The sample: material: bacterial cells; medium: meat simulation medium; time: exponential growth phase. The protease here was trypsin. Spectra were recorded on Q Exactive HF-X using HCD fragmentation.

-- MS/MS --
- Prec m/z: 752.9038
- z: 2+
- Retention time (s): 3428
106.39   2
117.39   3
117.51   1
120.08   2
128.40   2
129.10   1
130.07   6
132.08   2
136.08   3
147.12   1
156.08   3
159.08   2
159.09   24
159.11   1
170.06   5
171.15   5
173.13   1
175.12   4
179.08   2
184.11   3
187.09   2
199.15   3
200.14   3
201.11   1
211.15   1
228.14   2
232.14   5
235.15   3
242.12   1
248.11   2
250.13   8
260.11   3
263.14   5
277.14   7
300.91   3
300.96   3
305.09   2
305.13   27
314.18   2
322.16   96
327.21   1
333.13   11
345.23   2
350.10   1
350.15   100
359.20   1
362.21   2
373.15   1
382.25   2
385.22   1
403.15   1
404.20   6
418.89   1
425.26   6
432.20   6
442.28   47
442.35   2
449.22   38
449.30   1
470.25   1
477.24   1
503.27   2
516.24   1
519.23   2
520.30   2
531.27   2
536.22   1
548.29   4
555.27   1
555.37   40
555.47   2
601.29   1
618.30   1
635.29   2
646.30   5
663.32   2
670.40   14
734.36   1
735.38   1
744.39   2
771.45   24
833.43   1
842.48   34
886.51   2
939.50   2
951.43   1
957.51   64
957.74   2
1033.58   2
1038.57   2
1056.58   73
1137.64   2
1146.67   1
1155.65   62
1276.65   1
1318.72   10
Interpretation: WYVVDATDIPLGR (firm, 99%)
Mods: none | Error: +13.9 ppm | Backbone bonds with an ion: 12 of 12 | Measured neutral mass: 1503.793 Da | Residues whose order the peaks leave open: none
Fragment assignments:
- 136.08: Imm-Y
- 159.09: Imm-W
- 171.15: internal VV-CO
- 175.12: y1
- 199.15: internal VV
- 211.15: internal IP
- 232.14: y2
- 235.15: internal YV-CO
- 263.14: internal YV
- 314.18: internal VVD
- 322.16: a2
- 345.23: y3
- 350.15: b2
- 362.21: internal YVV
- 403.15: internal DATD
- 425.26: y4-NH3
- 442.28: y4
- 449.22: b3
- 470.25: y9-H2O^2+
- 477.24: internal YVVD
- 520.30: a4
- 548.29: b4
- 555.37: y5
- 663.32: b5
- 670.40: y6
- 734.36: b6
- 744.39: precursor-NH3^2+
- 771.45: y7
- 842.48: y8
- 939.50: y9-H2O
- 957.51: y9
- 1038.57: y10-H2O
- 1056.58: y10
- 1137.64: y11-H2O
- 1155.65: y11
- 1318.72: y12